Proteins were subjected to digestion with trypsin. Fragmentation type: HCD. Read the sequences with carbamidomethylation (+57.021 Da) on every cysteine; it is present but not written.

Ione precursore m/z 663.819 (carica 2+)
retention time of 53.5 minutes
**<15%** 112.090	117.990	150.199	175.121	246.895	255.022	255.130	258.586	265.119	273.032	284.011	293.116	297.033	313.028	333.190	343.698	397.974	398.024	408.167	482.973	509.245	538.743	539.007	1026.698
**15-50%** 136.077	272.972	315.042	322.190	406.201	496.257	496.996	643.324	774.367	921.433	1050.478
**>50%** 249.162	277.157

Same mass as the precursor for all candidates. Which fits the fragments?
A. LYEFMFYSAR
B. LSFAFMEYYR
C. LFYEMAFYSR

Answer: A (LYEFMFYSAR).

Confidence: 99%
Assignments: a2 249.162 | b2 277.157 | y8 1050.478 | y7 921.433 | y5 643.324 | immonium Y 136.077 | y4 496.257 | y6 774.367 | b3 406.201 | y1 175.121 | y3 333.190 | int YE-CO 265.119 | int YE 293.116